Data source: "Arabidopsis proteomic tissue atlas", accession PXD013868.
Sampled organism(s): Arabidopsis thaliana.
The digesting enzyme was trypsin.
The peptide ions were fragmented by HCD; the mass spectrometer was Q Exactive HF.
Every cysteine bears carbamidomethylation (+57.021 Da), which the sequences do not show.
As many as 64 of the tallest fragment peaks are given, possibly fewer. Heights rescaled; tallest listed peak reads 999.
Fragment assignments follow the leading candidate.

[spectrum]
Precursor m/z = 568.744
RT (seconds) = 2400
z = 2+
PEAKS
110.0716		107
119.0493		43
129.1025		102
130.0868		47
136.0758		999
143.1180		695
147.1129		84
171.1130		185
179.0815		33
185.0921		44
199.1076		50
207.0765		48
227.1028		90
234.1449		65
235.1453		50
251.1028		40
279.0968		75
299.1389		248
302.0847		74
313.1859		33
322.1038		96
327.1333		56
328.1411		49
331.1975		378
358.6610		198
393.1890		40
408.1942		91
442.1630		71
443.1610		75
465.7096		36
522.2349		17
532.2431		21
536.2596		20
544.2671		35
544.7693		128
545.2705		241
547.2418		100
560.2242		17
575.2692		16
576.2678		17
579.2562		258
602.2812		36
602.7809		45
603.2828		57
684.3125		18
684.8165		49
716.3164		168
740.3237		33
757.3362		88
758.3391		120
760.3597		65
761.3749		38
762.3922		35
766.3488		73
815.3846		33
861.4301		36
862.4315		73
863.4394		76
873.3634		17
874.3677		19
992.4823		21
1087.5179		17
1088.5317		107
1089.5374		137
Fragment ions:
m/z 136.0758: immonium Y
m/z 579.2562: y5
m/z 358.6610: y6(2+)
m/z 716.3164: y6
m/z 110.0716: immonium H
m/z 322.1038: b2
m/z 408.1942: y7(2+)
m/z 207.0765: b1
m/z 393.1890: y3
m/z 465.7096: y8(2+)
m/z 179.0815: a1
m/z 815.3846: y7
m/z 522.2349: y4
Sequence: [+43.0058]-YDVHGEMSR (80%); or something else (20%)
Measured neutral mass: 1135.473 Da